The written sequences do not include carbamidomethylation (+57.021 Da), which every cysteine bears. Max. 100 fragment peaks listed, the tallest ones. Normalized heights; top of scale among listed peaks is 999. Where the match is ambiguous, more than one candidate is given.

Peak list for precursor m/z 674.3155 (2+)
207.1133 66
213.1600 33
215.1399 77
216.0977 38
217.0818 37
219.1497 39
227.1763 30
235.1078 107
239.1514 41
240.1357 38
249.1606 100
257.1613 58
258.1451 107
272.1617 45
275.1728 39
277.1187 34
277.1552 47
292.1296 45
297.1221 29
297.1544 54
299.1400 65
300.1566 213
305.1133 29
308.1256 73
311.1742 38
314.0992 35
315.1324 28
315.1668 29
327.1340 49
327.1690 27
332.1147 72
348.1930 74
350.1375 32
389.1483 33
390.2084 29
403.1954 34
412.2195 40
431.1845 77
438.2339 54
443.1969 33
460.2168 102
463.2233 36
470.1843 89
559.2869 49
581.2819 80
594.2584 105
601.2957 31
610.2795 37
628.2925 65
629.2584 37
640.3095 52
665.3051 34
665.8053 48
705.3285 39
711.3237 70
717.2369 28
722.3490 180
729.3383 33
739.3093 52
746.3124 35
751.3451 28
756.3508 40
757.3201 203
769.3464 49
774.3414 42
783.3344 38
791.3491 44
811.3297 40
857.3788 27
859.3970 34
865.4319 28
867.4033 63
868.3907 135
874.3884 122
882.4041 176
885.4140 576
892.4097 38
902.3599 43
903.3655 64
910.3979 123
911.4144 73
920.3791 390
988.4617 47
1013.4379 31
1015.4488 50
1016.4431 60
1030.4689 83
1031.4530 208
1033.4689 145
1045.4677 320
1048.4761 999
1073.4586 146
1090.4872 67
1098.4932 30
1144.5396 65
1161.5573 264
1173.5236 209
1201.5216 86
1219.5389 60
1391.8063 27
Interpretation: no peptide assigned
Measured neutral mass: 1346.616 Da

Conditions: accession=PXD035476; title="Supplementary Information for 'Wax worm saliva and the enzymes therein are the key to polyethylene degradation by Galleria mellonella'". The sample analysed here came from Galleria mellonella. Sample conditions: material: saliva; time: larva; medium: beeswax. The proteins were cleaved with trypsin. Instrument used: Q Exactive HF.